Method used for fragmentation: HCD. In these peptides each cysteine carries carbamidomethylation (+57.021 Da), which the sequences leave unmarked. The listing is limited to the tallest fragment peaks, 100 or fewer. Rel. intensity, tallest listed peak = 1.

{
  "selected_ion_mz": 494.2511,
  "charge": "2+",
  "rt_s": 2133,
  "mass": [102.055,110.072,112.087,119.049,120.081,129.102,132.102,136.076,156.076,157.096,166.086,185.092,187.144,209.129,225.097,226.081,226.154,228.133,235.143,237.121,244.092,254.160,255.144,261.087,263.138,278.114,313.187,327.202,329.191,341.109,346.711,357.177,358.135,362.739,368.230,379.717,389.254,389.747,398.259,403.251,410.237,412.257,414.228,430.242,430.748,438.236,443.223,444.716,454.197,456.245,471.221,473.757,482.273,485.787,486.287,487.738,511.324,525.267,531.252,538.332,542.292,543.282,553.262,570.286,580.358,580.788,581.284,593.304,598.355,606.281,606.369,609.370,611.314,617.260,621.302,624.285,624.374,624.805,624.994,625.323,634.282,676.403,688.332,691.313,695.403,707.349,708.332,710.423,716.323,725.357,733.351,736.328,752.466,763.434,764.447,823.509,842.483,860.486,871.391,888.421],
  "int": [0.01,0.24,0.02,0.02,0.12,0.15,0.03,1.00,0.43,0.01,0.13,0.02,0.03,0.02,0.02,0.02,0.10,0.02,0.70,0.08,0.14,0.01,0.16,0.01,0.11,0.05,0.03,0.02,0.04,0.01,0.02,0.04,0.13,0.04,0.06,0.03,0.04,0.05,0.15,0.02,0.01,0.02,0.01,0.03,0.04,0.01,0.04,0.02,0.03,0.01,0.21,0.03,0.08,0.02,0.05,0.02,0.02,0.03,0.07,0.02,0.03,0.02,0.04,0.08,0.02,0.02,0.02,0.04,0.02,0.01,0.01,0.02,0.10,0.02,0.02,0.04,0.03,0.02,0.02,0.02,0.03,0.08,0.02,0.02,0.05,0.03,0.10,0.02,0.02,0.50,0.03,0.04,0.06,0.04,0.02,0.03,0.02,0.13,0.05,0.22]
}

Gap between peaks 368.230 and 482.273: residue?
That is a gap of 114.043, so it matches asparagine (N) (residue mass 114.043).

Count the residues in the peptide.
Residues: 8.

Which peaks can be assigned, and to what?
156.08	y1 +H
255.14	y2 +V
368.23	y3 +L
482.27	y4 +N
611.31	y5 +E
725.36	y6 +N
888.42	y7 +Y
444.72	y7²⁺
263.14	b2 +VY
733.35	b6
593.30	y5-H2O
707.35	y6-H2O
708.33	y6-NH3
871.39	y7-NH3
716.32	b6-NH3
235.14	a2
226.08	int NE-H2O
228.13	int NL
244.09	int NE
278.11	int YN
327.20	int NLV
357.18	int ENL
358.14	int NEN
456.25	int ENLV
471.22	int NENL
102.06	imm. E
110.07	imm. H
136.08	imm. Y

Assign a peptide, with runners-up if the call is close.
VYNENLVH - 99%

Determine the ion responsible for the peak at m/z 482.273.
m/z 482.273: y4, the last 4 residues (NLVH), charge 1+.

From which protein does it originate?
Pre-mRNA-splicing factor SPF27 (BCAS2, O75934), residues 137 to 144.

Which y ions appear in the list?
y1, y2, y3, y4, y5, y6 and y7.

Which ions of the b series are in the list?
b2 and b6.